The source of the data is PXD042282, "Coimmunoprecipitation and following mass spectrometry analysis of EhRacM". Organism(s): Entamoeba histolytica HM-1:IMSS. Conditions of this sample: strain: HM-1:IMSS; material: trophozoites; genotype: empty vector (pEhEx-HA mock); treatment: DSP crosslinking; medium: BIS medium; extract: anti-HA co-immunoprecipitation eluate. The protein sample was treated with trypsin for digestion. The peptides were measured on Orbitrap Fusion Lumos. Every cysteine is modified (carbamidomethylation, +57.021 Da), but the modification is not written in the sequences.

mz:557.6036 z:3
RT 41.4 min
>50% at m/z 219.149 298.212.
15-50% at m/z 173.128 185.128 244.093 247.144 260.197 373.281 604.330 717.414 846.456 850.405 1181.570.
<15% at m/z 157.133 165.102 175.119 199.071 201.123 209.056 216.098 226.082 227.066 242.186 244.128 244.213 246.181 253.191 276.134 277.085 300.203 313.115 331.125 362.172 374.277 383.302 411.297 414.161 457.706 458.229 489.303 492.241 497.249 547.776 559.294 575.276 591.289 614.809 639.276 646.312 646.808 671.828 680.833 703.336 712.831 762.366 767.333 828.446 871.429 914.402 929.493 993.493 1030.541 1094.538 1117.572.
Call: FVDQSTM(ox)ELDDKVK, 0.99
Mods: oxidation on M7
Formula: C71H115N17O27S
Precursor mass error: +1.2 ppm
Matched intensity: 54%
Cleavages seen: 12 of 13
Species: Entamoeba histolytica
Fragment ions: 216.098 (int. QS), 219.149 (a2+), 244.093 (int. DQ), 244.128 (int. DK), 246.181 (y2+), 247.144 (b2+), 277.085 (int. M(ox)E), 313.115 (int. DQS-H2O), 331.125 (int. DQS), 362.172 (b3+), 374.277 (y3+), 489.303 (y4+), 497.249 (y8++), 547.776 (y9++), 559.294 (y10-CH4SO++), 591.289 (y10++), 604.330 (y5+), 646.312 (y11-H2O++), 646.808 (y11-NH3++), 680.833 (y12-CH4SO++), 712.831 (y12++), 717.414 (y6+), 762.366 (y13++), 828.446 (y7-H2O+), 846.456 (y7+), 929.493 (y8-CH4SO+), 993.493 (y8+), 1030.541 (y9-CH4SO+), 1094.538 (y9+), 1117.572 (y10-CH4SO+), 1181.570 (y10+)
Probably co-isolated: SIFQM(ox)TSER [z=2] - 175.119 (y1+), 201.123 (b2+), 492.241 (y4+), 639.276 (y5+), 767.333 (y6+), 914.402 (y7+)